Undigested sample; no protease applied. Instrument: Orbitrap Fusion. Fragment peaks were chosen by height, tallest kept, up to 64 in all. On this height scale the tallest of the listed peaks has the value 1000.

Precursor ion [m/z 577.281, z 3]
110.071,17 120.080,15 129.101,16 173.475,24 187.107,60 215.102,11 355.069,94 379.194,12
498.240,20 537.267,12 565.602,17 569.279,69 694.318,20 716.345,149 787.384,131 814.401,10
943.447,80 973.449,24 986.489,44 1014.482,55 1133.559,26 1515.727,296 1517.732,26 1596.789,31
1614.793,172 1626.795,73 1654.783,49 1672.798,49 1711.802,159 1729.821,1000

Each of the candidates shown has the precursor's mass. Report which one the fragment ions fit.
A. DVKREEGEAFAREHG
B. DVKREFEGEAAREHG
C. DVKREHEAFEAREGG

Which one? A, DVKREEGEAFAREHG.

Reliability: 99%
Fragment assignments: 110.071 = immonium H; 120.080 = immonium F; 187.107 = a(2); 215.102 = b(2); 379.194 = b(6)^2+; 498.240 = y(4); 569.279 = y(5); 694.318 = y(12)^2+; 716.345 = y(6); 787.384 = y(7); 814.401 = b(7); 943.447 = b(8); 973.449 = y(9); 986.489 = a(9); 1014.482 = b(9); 1515.727 = y(13); 1517.732 = b(13); 1596.789 = y(14)-H2O; 1614.793 = y(14); 1626.795 = a(14); 1654.783 = b(14); 1729.821 = p